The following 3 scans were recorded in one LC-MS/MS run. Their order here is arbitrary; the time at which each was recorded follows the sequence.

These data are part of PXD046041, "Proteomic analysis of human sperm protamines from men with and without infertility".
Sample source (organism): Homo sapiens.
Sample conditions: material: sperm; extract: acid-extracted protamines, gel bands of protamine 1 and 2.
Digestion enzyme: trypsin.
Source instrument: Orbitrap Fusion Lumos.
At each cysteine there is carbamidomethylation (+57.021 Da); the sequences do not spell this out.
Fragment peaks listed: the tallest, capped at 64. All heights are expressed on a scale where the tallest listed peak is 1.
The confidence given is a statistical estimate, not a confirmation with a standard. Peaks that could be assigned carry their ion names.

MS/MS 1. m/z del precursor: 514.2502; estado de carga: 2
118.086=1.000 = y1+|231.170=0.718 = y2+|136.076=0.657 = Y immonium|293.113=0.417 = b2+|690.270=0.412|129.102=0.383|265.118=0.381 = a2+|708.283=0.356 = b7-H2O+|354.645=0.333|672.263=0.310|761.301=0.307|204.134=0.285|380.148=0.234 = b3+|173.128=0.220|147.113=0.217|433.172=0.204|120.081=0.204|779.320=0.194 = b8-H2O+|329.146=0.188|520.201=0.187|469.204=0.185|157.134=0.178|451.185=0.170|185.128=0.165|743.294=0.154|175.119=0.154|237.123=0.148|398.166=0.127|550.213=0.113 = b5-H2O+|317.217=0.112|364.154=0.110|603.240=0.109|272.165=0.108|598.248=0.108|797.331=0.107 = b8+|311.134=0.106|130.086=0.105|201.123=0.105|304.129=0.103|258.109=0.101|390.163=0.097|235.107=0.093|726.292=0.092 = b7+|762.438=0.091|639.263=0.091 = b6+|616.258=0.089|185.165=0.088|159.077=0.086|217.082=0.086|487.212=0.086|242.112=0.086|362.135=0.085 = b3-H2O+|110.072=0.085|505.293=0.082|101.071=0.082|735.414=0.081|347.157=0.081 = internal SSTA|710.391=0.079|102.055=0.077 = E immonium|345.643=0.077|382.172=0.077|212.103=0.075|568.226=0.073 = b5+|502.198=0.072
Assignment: YESSTASALV (prob. 0.99)
tR = 19.3 min

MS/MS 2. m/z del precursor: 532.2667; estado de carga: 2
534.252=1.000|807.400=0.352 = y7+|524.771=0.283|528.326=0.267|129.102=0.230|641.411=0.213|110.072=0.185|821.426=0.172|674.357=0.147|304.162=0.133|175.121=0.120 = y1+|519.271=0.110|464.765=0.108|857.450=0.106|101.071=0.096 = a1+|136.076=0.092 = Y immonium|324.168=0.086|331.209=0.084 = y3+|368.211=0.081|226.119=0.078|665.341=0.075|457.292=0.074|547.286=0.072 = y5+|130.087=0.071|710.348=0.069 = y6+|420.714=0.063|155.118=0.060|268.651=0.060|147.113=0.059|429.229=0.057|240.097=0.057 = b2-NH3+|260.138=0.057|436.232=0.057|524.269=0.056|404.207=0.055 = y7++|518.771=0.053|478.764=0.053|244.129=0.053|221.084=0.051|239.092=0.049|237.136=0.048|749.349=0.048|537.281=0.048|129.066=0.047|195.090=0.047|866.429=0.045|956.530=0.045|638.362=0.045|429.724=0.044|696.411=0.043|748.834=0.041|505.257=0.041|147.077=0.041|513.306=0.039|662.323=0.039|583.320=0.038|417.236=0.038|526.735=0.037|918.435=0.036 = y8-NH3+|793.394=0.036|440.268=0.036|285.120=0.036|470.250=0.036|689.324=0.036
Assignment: QQPYTDGVR (prob. 0.90)
tR = 13.2 min

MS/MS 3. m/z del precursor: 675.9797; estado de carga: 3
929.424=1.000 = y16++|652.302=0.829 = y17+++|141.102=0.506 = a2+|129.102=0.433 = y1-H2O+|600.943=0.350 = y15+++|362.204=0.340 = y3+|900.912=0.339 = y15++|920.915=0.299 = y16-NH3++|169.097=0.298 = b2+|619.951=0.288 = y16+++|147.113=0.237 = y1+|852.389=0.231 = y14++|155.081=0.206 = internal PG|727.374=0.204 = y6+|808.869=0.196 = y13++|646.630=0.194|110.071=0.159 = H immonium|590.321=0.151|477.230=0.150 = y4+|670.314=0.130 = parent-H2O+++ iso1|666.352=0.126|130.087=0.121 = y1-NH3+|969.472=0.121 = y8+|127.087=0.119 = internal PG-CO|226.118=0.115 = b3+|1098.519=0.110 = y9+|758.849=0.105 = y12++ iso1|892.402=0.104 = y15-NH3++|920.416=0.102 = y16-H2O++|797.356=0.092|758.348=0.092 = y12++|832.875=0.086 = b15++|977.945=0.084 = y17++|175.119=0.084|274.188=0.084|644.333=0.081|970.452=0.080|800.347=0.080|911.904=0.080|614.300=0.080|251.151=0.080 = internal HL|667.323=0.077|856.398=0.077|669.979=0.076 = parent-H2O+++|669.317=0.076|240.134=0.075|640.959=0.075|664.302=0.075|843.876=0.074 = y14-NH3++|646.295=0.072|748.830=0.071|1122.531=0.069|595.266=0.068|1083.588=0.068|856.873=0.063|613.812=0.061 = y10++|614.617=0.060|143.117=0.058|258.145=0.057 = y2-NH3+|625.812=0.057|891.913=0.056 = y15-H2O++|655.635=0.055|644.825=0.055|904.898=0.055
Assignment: APGPSTCQ[Deamidated]KENQHLDSQK (prob. 0.95)
tR = 11.9 min